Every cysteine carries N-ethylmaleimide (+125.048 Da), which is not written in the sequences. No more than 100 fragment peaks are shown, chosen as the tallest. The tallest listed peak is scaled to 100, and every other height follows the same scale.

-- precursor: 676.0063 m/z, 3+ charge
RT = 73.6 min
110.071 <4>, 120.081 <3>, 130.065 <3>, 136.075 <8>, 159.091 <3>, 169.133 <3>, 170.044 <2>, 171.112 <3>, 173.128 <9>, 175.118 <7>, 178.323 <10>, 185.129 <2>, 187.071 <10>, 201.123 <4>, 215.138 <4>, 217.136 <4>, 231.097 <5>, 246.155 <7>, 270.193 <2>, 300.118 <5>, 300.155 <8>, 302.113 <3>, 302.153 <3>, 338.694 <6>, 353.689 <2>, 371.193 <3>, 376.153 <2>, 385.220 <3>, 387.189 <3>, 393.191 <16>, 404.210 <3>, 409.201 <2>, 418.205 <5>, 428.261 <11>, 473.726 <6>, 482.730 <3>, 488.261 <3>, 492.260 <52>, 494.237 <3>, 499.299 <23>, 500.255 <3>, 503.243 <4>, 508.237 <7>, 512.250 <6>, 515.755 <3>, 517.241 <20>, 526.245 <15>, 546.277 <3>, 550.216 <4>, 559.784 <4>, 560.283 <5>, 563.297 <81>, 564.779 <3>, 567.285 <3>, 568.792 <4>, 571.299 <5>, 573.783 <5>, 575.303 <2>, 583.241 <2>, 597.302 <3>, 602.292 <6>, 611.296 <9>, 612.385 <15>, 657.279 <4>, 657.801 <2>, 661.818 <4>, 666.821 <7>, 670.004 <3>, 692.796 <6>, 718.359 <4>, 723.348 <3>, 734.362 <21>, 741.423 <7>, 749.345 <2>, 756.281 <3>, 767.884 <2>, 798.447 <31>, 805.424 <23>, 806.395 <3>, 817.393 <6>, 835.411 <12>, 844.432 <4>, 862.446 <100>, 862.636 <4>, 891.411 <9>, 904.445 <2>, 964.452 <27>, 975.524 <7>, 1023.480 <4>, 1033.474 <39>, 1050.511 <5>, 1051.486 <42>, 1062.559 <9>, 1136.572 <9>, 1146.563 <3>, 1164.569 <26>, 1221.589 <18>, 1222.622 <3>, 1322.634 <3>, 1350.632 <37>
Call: LRDWYTESLGELAVM[Oxidation]AR (near certain)
PTMs: oxidation on M15; Elemental formula: C89H140N24O28S; Monoisotopic mass: 2024.9990 Da; Mass error: -0.9 ppm; Explained intensity: 83%; Backbone bonds with an ion: 15 of 16; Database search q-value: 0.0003; Residues the ladder does not order: L1-R2
Fragment matches: 862.45 -> y8, 563.30 -> y5, 492.26 -> y4, 1051.49 -> b8, 1033.47 -> b8-18, 1350.63 -> b11, 798.45 -> y8-64, 964.45 -> b7, 1164.57 -> b9, 499.30 -> y5-64, 805.42 -> y7, 734.36 -> b5, 517.24 -> b8-18^2, 1221.59 -> b10, 393.19 -> y3, 612.39 -> y6-64, 526.25 -> b8^2, 835.41 -> b6, 428.26 -> y4-64, 187.07 -> internal GE, 1062.56 -> y10, 611.30 -> b10^2, 173.13 -> internal SL-28, 1136.57 -> a9, 136.08 -> Imm-Y, 300.16 -> internal LGE, 246.16 -> y2, 975.52 -> y9, 666.82 -> b11-18^2, 741.42 -> y7-64, 175.12 -> y1, 338.69 -> y6^2, 473.73 -> b7-18^2, 602.29 -> b10-18^2, 817.39 -> b6-18, 231.10 -> internal TE, 573.78 -> b9-18^2, 571.30 -> b4, 418.21 -> b6^2, 844.43 -> y8-18, 201.12 -> internal SL, 670.00 -> prec-18^3, 482.73 -> b7^2, 171.11 -> internal LG, 387.19 -> internal ESLG, 1322.63 -> a11, 385.22 -> b3, 371.19 -> internal GELA, 1146.56 -> b9-18, 302.11 -> internal DW, 159.09 -> Imm-W, 409.20 -> b6-18^2, 270.19 -> b2, 767.88 -> b13^2, 185.13 -> internal LA

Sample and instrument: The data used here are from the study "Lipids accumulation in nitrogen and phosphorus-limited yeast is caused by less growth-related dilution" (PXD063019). Organisms in this study: Yarrowia lipolytica and Rhodotorula toruloides. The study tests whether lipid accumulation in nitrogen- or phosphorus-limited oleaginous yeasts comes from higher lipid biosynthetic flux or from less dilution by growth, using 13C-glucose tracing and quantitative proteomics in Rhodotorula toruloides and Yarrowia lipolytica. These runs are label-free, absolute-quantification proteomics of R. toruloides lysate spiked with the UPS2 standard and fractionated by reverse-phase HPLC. Experimental condition: strain: IFO0880; material: cells; method: label-free data-dependent acquisition, Orbitrap Fusion Lumos. Protease: trypsin. Fragmentation used: HCD.